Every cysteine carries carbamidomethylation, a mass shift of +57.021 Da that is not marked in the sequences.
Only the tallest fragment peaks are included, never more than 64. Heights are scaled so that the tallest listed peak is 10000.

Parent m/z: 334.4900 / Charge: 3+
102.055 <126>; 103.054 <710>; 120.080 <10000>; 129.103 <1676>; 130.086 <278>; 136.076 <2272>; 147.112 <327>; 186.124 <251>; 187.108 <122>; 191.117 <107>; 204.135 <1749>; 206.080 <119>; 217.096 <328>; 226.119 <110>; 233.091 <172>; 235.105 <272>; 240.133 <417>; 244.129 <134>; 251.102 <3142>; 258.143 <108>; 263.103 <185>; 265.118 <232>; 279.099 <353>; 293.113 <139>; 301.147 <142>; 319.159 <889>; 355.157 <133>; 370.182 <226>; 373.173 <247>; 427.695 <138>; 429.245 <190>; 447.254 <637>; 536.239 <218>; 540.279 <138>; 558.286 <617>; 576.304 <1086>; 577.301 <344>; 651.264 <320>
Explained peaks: E immonium at 102.055, F immonium at 120.080, y1-H2O at 129.103, y1-NH3 at 130.086, Y immonium at 136.076, y1 at 147.112, y2-H2O at 186.124, y2-NH3 at 187.108, y2 at 204.135, a2 at 235.105, EK-H2O internal at 240.133, KD internal at 244.129, EK internal at 258.143, b2 at 263.103, YE-CO internal at 265.118, YE internal at 293.113, y3-H2O at 301.147, y3 at 319.159, EKD-H2O internal at 355.157, y6²⁺ at 370.182, EKD internal at 373.173, y7²⁺ at 427.695, y4-H2O at 429.245, y4 at 447.254, y5-H2O at 558.286, y5 at 576.304
First choice: FDYEKDGK
Estimated confidence: 99%
Also possible: -
Molecular formula: C45H64N10O16 | Intensity explained: 79% | Bond coverage: 7 of 7 | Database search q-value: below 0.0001

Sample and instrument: Species: Arabidopsis thaliana. Sample details: strain: Col-0; material: seedling nuclei; time: 15-day-old seedlings; medium: MS medium with 1% sucrose; extract: nuclear protein extract. Proteins were subjected to digestion with trypsin. MS used: Q Exactive Plus.